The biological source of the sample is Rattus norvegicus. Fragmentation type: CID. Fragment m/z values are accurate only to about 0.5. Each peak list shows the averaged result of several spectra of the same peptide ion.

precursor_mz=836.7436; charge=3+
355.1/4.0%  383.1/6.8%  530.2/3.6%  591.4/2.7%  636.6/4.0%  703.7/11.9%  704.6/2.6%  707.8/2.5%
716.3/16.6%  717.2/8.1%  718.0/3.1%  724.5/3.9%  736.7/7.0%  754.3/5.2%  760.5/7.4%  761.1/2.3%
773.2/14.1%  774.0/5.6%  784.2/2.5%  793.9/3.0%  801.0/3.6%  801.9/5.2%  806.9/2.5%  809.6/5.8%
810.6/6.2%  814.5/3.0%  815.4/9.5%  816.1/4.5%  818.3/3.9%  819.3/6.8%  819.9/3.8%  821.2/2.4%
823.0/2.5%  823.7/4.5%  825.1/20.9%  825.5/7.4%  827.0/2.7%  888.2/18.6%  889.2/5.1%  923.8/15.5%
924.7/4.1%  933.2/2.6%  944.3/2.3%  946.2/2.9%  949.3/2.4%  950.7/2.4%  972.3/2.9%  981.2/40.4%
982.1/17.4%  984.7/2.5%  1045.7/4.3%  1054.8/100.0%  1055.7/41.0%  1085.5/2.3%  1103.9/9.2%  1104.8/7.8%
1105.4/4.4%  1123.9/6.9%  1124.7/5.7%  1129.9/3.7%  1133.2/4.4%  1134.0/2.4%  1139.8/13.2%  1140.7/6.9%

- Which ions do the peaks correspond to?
  591.4 = y_5, 703.7 = y_18 3+, 716.3 = b_7-H2O or y_12 2+, 773.2 = y_13 2+, 815.4 = b_8-H2O, 888.2 = y_15 2+, 923.8 = y_16 2+, 981.2 = y_17 2+, 1054.8 = y_18 2+, 1103.9 = y_19 2+, 1133.2 = b_20 2+, 1139.8 = y_20 2+

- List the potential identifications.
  {"ETAVFDAVMIC(+57.02)SGHHVYPHLPK": "99%"}